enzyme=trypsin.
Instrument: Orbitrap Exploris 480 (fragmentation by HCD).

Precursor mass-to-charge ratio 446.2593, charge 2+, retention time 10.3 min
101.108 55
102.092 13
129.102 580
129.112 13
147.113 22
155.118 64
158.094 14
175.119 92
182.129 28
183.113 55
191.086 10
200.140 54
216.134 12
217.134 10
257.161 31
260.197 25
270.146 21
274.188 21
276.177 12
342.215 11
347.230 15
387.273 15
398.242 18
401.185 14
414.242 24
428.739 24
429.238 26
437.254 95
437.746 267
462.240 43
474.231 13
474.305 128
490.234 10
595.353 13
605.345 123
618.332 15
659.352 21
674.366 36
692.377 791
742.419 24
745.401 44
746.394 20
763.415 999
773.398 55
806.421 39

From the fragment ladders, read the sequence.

Precursor at m/z 446.2593 and 2+, hence neutral mass 890.504 Da.

y series, reading in from the C-terminus, initial value water plus a proton (19.018):
y1 175.119: +156.101 = R
y2 274.188: +99.069 = V
y3 387.273: +113.085 = L/I
y4 474.305: +87.032 = S
y5 605.345: +131.040 = M
y6 692.377: +87.032 = S
y7 763.415: +71.038 = A
Taking the last y ion from MH+ leaves 128.10 = K

Reading from the N-terminal end, the b series starts at a proton (1.007):
b2 200.140: +199.133 = tentatively A + K, order unknown
b? 618.332: +418.192 = a stretch that the mass alone does not identify
(MH+ - H2O) less the final b ion: 255.17 = tentatively R + V, order unknown

The match is KASMSIVR (calculated mass 890.501 Da). Caveat: nothing in these steps tells L from I.

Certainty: 99%
Assignments: 101.108 = a1; 158.094 = y1-NH3; 175.119 = y1; 182.129 = b2-H2O; 183.113 = b2-NH3; 200.140 = b2; 257.161 = y2-NH3; 270.146 = b3-NH3; 274.188 = y2; 387.273 = y3; 401.185 = b4-NH3; 437.254 = precursor-H2O^2; 437.746 = precursor-NH3^2; 474.305 = y4; 605.345 = y5; 618.332 = b6; 674.366 = y6-H2O; 692.377 = y6; 745.401 = y7-H2O; 746.394 = y7-NH3; 763.415 = y7